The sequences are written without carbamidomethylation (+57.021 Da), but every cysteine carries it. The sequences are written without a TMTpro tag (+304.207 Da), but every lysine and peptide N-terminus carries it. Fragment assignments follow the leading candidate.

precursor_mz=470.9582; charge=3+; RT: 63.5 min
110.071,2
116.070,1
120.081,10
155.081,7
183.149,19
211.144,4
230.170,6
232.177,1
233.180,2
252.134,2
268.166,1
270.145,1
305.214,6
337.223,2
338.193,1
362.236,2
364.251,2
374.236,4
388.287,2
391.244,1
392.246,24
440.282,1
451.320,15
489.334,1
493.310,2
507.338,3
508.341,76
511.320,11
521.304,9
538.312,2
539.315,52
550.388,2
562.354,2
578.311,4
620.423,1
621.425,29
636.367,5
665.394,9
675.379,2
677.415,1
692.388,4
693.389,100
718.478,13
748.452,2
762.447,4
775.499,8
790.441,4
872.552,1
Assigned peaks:
- 120.081: immonium F
- 155.081: internal-PG
- 183.149: internal-PL-28
- 211.144: internal-PL
- 252.134: internal-PGP
- 268.166: internal-GPL
- 305.214: intact tag
- 364.251: a1
- 392.246: b1
- 451.320: y1
- 508.341: y2
- 511.320: a2
- 521.304: b2-18
- 539.315: b2
- 621.425: y3
- 636.367: b3
- 665.394: a4
- 675.379: b4-18
- 693.389: b4
- 718.478: y4
- 762.447: a5
- 775.499: y5
- 790.441: b5
- 872.552: y6
Proposed sequence: SFPGPLGK - almost certain
Molecular formula: C54[13C]14H109N11[15N]4O16; Monoisotopic mass: 1409.8528 Da; Cleavages seen: 7 of 7; Order not fixed by the main ion series: none

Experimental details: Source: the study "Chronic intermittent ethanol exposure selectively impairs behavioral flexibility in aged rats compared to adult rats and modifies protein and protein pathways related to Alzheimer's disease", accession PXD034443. The sample material stems from Rattus norvegicus. Sample details: material: hippocampus; time: young adult (8 weeks old at start); tmt mix: ethanol gavage and water gavage rats; fraction: 17. Proteins were digested with trypsin. MS/MS acquired on Q Exactive HF.